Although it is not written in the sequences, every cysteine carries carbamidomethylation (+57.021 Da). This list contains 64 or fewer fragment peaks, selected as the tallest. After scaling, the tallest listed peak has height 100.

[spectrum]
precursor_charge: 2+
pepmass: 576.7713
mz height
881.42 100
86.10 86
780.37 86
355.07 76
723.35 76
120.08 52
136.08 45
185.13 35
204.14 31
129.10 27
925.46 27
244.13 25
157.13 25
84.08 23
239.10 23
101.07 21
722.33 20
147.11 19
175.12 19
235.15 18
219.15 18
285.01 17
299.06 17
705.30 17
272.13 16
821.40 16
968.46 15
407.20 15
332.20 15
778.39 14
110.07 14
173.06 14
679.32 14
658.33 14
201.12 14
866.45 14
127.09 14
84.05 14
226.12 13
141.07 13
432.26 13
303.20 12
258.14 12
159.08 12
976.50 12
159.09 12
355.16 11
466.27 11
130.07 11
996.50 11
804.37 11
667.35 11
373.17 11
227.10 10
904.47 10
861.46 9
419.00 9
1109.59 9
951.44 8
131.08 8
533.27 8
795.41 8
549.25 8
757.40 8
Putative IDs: {"N[Deamidated]GVTGPCYVGK": 0.98}
Modifications: deamidation on N1
Elemental formula: C49H77N13O17S
Calculated monoisotopic mass: 1151.5281 Da
Bond coverage: 8 of 10
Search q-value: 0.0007
Annotated peaks: {"147.11": "y1", "204.14": "y2", "303.20": "y3", "466.27": "y4", "723.35": "y6", "780.37": "y7", "881.42": "y8", "173.06": "b2", "272.13": "b3", "373.17": "b4", "129.10": "y1-H2O", "355.16": "b4-H2O", "244.13": "a3", "258.14": "int(GVT)", "84.08": "immonium K-NH3", "136.08": "immonium Y"}

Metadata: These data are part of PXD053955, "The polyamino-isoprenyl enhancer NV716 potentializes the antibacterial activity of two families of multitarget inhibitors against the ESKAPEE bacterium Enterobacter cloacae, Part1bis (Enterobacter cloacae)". In terms of species, the sample is from Enterobacter cloacae. Cells treated overnight with probe plus NV716 were bead-lysed, clicked to desthiobiotin-PEG3-azide and enriched on streptavidin. Proteins ran briefly into a NuPAGE gel and were trypsin digested. LC-MS/MS ran on a Q Exactive Plus with HCD, label-free quantification. Sample conditions: strain: ATCC 23355; material: cell lysate; extract: streptavidin enrichment of click-labelled proteins. Enzyme used for proteolysis: trypsin. The instrument in this experiment was Q Exactive Plus. Note that fragments of known charge are reported as if singly charged.